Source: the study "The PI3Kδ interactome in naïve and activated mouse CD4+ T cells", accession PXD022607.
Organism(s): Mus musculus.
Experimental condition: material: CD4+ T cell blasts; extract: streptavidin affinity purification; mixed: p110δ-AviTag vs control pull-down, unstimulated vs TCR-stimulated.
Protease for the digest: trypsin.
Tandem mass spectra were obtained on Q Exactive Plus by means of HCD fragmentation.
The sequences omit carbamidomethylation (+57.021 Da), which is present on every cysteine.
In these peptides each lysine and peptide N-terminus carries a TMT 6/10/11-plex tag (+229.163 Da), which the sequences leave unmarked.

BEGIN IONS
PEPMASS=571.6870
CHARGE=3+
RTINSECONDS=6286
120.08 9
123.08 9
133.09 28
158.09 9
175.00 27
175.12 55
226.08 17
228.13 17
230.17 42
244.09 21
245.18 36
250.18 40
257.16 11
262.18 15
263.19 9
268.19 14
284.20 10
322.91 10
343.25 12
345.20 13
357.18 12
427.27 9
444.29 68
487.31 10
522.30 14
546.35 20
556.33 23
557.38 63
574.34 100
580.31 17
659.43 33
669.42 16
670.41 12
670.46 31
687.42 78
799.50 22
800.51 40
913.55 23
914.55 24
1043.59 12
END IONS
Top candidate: ISGSILNELIGLVR
Assignment confidence: 99%
Mods: only the fixed ones; Formula: C74[13C]4H138N19[15N]O22; Calculated monoisotopic mass: 1712.0399 Da; Intensity explained: 75%; Cleavages seen: 10 of 13; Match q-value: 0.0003; Neutral mass: 1712.039 Da; Residues the ladder does not order: S2-G3, G11-V13
Peak identities:
- y1-NH3, 158.09
- y1, 175.12
- internal NE-H2O, 226.08
- internal LN, 228.13
- whole tag, 230.17
- internal NE, 244.09
- y2-NH3, 257.16
- internal LIG, 284.20
- b1, 343.25
- internal LNE, 357.18
- y4-NH3, 427.27
- y4, 444.29
- b3, 487.31
- a4, 546.35
- b4-H2O, 556.33
- y5, 557.38
- b4, 574.34
- a5, 659.43
- b5-H2O, 669.42
- y6, 670.46
- b5, 687.42
- y7, 799.50
- b6, 800.51
- y8, 913.55
- b7, 914.55
- b8, 1043.59